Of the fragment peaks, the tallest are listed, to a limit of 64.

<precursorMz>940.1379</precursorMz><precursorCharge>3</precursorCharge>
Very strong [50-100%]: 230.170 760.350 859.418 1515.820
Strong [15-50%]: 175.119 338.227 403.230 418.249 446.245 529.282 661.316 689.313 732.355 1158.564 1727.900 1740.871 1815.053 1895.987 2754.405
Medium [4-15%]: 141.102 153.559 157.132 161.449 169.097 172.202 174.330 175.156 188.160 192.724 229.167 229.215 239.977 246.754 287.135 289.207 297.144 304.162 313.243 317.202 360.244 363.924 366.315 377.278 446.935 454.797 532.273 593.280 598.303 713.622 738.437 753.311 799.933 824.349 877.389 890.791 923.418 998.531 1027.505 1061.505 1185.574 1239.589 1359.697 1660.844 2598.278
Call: [TMT6plex]-SEM[Oxidation]C[Carbamidomethyl]AVPAPDK[TMT6plex]PALSEEEVER
Certainty: secure
Mods: a TMT 6/10/11-plex tag on the N-terminus, oxidation on M3, carbamidomethylation on C4 and a TMT 6/10/11-plex tag on K11; Theoretical neutral mass: 2817.3930 Da; Precursor error: -0.4 ppm; Backbone bonds with an ion: 16 of 20; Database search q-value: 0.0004; Source protein: Eukaryotic translation initiation factor 4 gamma 3 (Eif4g3, Q80XI3); Organism: Mus musculus; Neutral mass: 2817.392 Da
Annotated peaks:
* 1515.820 = y11
* 230.170 = whole tag
* 760.350 = b5-64
* 859.418 = b6-64
* 1158.564 = y10
* 175.119 = y1
* 1727.900 = y13
* 1895.987 = y15
* 689.313 = b4-64
* 661.316 = y5
* 418.249 = a2
* 529.282 = b3-64
* 446.245 = b2
* 403.230 = y3
* 1740.871 = b12-17
* 317.202 = b1
* 824.349 = b5
* 738.437 = int PAPDK[TMT6plex]
* 532.273 = y4
* 923.418 = b6
* 877.389 = y7
* 289.207 = a1
* 1027.505 = b8-64
* 1239.589 = b10-64
* 753.311 = b4
* 141.102 = int PA-28
* 1660.844 = b11
* 1061.505 = y9
* 287.135 = y2-17
* 169.097 = int PA
* 593.280 = b3
* 304.162 = y2

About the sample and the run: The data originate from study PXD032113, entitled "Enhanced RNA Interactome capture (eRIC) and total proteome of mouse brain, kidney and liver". Derived from Mus musculus. Sample details: strain: C57BL/6J; genotype: wild type. The enzyme used for digestion was trypsin. Spectra from Orbitrap Fusion Lumos.